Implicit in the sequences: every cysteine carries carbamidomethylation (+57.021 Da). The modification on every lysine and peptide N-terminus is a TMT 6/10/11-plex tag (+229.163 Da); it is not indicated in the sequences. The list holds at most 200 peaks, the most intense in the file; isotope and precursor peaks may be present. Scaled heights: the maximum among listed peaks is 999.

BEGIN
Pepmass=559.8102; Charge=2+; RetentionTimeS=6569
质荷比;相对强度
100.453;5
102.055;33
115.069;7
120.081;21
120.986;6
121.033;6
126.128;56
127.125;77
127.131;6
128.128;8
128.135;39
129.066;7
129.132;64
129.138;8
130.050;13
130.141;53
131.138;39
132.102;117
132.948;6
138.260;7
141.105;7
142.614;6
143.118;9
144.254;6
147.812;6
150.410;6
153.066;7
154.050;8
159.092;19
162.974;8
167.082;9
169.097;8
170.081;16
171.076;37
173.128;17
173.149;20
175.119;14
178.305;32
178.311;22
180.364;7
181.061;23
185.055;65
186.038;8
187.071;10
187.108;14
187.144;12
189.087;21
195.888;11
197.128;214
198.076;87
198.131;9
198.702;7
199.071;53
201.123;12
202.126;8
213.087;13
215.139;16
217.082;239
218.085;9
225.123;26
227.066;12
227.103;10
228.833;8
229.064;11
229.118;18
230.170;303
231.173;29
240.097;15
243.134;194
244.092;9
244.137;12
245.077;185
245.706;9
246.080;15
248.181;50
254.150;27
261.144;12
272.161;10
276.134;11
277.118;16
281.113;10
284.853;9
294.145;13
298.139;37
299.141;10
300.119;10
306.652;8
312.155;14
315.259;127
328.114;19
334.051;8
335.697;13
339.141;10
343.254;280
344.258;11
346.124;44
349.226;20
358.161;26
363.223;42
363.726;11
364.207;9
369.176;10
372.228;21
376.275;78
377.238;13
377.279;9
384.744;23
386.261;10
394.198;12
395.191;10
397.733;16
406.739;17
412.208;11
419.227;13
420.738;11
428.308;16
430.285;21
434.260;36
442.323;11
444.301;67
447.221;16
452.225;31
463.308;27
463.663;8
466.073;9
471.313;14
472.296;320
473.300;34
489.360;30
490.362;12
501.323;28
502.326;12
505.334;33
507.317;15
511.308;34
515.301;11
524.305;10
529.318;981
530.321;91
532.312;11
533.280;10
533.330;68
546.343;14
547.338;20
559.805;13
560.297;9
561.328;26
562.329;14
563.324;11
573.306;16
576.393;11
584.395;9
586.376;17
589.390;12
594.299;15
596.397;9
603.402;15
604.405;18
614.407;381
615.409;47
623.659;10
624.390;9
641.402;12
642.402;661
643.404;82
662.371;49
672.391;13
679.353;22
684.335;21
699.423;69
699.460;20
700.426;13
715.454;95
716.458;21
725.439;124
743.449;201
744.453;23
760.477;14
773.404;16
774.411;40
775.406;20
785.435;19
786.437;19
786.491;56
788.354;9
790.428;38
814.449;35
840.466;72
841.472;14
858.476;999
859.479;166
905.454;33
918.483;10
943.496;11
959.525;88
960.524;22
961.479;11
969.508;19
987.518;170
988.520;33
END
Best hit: LEGLTDEI
Conf.: firm, 99%
Competing matches: none in contention
Modified residues: only the fixed ones | Chemical formula: C46[13C]4H84N9[15N]O18 | Calculated mass: 1117.6070 Da | Matched intensity: 75% | Backbone bonds with an ion: 7 of 7 | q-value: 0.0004 | Precursor neutral mass: 1117.606 Da | Peptide ends: one end was not made by the enzyme
Identified fragments:
ion	m/z
b6+	858.476
b3+	529.318
b4+	642.402
a4+	614.407
b2+	472.296
tag ion	230.170
b1+	343.254
internal-TD	217.082
internal-LT-H2O	197.128
b5+	743.449
y2-H2O+	243.134
internal-DE	245.077
b7+	987.518
b6+ isotope	859.479
a1+	315.259
b5-H2O+	725.439
y1+	132.102
a5+	715.454
b3+ isotope	530.321
a7+	959.525
b4+ isotope	643.404
reporter	127.125
b6-H2O+	840.466
a2+	444.301
reporter	129.132
reporter	126.128
internal-TD-H2O	199.071
reporter	130.141
a4+ isotope	615.409
internal-TDE	346.124
reporter	131.138
reporter	128.135
b3-H2O+	511.308
b2+ isotope	473.300
b7+ isotope	988.520
immonium E	102.055
tag ion isotope	231.173
a3+	501.323
internal-GLT-H2O	254.150
y3-H2O+	358.161
b5+ isotope	744.453
a7+ isotope	960.524
internal-TD-CO	189.087
a5+ isotope	716.458
b7-H2O+	969.508
internal-TDE-H2O	328.114
internal-LT	215.139
internal-DE isotope	246.080
b6-H2O+ isotope	841.472
y2+	261.144
y2-H2O+ isotope	244.137
internal-DE-H2O	227.066
a3+ isotope	502.326
internal-LT-CO	187.144
b1+ isotope	344.258
internal-EG	187.071
internal-GLT	272.161
internal-TD isotope	218.085
internal-LT-H2O isotope	198.131
b4-H2O+	624.390
reporter	128.128
reporter	129.138
reporter	127.131

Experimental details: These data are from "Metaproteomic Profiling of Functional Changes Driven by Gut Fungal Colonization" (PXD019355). Sampled organism(s): Mus musculus. Sample conditions: material: jejunal tissue. The protease here was trypsin. The instrument was Orbitrap Fusion Lumos, and the fragmentation method was HCD.